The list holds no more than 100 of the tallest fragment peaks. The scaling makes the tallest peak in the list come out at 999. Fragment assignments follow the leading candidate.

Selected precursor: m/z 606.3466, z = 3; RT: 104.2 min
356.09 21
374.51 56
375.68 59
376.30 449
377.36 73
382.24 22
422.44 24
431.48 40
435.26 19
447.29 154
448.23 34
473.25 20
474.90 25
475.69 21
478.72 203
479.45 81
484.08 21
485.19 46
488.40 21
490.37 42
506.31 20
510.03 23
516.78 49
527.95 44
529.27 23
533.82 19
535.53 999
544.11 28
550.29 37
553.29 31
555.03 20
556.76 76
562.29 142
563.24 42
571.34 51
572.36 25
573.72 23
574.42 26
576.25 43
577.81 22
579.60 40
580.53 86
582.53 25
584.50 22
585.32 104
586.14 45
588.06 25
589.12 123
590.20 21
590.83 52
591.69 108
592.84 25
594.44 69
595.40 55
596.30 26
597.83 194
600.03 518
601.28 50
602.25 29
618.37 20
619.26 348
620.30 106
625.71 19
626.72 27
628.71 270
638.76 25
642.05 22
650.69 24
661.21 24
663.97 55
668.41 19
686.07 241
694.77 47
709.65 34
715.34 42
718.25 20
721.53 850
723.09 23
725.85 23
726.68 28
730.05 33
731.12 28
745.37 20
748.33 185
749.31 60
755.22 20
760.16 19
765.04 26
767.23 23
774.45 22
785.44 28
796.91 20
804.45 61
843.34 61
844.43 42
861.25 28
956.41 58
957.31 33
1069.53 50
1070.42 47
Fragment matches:
y_1 +K[TMT6plex]	376.30
y_2 +A	447.29
y_3 +D	562.29
y_4 +G	619.26
y_5 +E	748.33
b_5	715.34
b_8 +QLI	1069.53
b_8(2+)	535.53
b_9(2+) +E	600.03
b_10(2+) +G	628.71
b_11(2+) +D	686.07
b_12(2+) +A	721.53
b_7(2+) or y_7-H2O(2+)	478.72
y_1 iso1	377.36
y_2 iso1	448.23
y_3 iso1	563.24
y_4 iso1	620.30
y_5 iso1	749.31
Top candidate: [TMT6plex]-MGPSLQLIEGDAK[TMT6plex]
Match confidence: high, 99%
Other candidates: none close
Mods: a TMT 6/10/11-plex tag on the N-terminus and a TMT 6/10/11-plex tag on K13 | Elemental formula: C74[13C]8H139N17[15N]2O24S | Monoisotopic mass: 1816.0170 Da | Precursor error: +0.5 ppm | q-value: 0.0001 | Protein: Conserved oligomeric Golgi complex subunit 4 (Cog4, Q8R1U1) | Position in protein: 80-92 | Organism: Mus musculus | Residues whose order the peaks leave open: M1-L5, Q6-I8

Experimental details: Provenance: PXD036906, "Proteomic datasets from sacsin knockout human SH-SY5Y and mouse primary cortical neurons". Taxon: Mus musculus. Proteins were cut into peptides with trypsin. The peptide ions were fragmented by CID. Fragment m/z values are accurate only to about 0.5.